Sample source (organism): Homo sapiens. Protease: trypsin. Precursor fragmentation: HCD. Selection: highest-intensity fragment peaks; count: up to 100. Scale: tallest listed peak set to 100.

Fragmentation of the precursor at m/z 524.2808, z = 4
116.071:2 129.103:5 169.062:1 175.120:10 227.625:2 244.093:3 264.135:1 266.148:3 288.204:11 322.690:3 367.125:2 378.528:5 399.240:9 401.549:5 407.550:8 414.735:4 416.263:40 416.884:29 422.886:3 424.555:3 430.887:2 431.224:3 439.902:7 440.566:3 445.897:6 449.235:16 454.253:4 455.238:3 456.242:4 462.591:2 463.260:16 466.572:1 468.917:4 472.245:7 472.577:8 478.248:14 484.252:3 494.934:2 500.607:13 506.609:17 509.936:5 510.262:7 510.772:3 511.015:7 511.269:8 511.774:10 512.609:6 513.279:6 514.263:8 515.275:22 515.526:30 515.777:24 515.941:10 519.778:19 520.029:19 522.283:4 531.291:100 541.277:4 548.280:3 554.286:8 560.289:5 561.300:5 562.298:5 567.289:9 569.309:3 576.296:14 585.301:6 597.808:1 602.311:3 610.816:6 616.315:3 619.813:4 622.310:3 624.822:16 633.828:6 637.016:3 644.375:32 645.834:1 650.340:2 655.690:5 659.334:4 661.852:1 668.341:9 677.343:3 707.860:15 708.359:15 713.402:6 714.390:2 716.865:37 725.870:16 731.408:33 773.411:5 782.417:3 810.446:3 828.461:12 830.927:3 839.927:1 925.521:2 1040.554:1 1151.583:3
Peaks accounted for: 175.120 is y1+ +R; 288.204 is y2+ +L; 416.263 is y3+ +Q; 531.291 is y4+ +D; 266.148 is y4++; 644.375 is y5+ +L; 322.690 is y5++; 731.408 is y6+ +S; 828.461 is y7+ +P; 414.735 is y7++; 925.521 is y8+ +P; 463.260 is y8++; 655.690 is y17+++; 1040.554 is b9+; 585.301 is b10++ +E; 633.828 is b11++ +P; 422.886 is b11+++; 455.238 is b12+++ +P; 725.870 is b13++ +S; 484.252 is b13+++; 782.417 is b14++ +L; 839.927 is b15++ +D; 560.289 is b15+++; 399.240 is y3-NH3+; 513.279 is y4-H2O+; 514.263 is y4-NH3+; 713.402 is y6-H2O+; 810.446 is y7-H2O+; 454.253 is y8-H2O++; 169.062 is b2-H2O+; 511.774 is b9-H2O++; 1151.583 is b10-H2O+; 576.296 is b10-H2O++; 624.822 is b11-H2O++; 716.865 is b13-H2O++; 773.411 is b14-H2O++; 830.927 is b15-H2O++; 519.778 is precursor-H2O++++; 520.029 is precursor-NH3++++; 244.093 is DQ internal
Shortlist:
1) EGSEKQRPKEPPSLDQLR (prob. 99%)
Theoretical neutral mass: 2093.0865 Da | From protein: Leukocyte receptor cluster member 1 (LENG1, Q96BZ8) | Protein's organism: Homo sapiens | Neutral mass: 2093.094 Da